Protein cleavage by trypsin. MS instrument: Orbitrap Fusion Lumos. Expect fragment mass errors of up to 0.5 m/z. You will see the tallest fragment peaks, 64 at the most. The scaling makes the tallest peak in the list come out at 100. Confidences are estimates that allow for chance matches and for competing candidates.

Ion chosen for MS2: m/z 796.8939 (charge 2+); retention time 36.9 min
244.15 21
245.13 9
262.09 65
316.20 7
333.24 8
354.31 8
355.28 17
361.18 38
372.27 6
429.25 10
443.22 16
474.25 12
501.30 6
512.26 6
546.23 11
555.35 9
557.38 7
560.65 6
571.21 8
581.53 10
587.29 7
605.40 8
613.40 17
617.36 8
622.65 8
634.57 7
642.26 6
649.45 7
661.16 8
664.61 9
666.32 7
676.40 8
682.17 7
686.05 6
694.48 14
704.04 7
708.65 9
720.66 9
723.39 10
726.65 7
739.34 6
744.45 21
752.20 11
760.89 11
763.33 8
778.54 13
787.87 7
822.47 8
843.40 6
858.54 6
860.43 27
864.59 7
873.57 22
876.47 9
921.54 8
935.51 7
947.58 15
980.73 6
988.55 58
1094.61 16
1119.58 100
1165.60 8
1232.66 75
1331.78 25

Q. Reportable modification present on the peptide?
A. The answer is no.

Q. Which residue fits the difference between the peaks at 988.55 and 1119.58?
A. The residue matching the gap of 131.03 is methionine (M), residue mass 131.04.

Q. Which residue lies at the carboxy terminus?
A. K (lysine).

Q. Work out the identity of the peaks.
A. {"y3 +QPK": 372.27, "y4 +A": 443.22, "y6 +GI": 613.40, "y7 +M": 744.45, "y8 +E": 873.57, "y9 +D": 988.55, "y10 +M": 1119.58, "y11 +L": 1232.66, "y12 +V": 1331.78, "y12++": 666.32, "y13++ +N": 723.39, "b2 +FN": 262.09, "b3 +V": 361.18, "b4 +L": 474.25, "b5 +M": 605.40, "y3-H2O": 354.31, "y3-NH3": 355.28, "b5-H2O": 587.29, "a3": 333.24, "b2-H2O or y2": 244.15, "p-H2O++": 787.87}

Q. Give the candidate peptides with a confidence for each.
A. FNVLMDEMGIAQPK
Confidence in the match: 99%

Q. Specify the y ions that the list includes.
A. y3, y4, y6, y7, y8, y9, y10, y11, y12 and y13.

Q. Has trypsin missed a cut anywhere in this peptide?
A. The peptide contains none.